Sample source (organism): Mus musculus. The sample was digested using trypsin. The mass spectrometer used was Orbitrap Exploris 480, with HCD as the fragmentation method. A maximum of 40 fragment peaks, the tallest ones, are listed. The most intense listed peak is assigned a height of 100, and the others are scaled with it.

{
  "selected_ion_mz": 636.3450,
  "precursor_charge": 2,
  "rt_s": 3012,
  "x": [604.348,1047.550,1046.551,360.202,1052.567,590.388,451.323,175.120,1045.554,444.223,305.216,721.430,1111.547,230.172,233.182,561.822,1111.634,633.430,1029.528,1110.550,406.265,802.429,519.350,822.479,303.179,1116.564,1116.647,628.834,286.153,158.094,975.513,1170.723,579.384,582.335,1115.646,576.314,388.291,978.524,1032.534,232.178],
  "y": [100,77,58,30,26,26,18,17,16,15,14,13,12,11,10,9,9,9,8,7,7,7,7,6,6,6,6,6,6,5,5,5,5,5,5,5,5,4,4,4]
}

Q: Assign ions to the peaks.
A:
y1 +R: 175.120
y2 +Q: 303.179
b1 +[+304.2071]-T: 406.265
b2 +L: 519.350
b3 +A: 590.388
b4 +M: 721.430
b5 +T: 822.479
y1-NH3: 158.094
y2-NH3: 286.153
y7-CH4SO: 802.429
precursor-CH4SO++: 604.348
tag ion: 305.216

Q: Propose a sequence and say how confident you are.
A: [+304.2071]-TLAMTM[+15.9949]QR
Chance of being right: 98%
Alternatives: none found

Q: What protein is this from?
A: Phosphatase and actin regulator 1 (Phactr1, Q2M3X8), residues 319 to 326.

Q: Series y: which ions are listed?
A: y1 and y2.

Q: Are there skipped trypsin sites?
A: No.

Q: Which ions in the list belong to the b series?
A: b1, b2, b3, b4 and b5.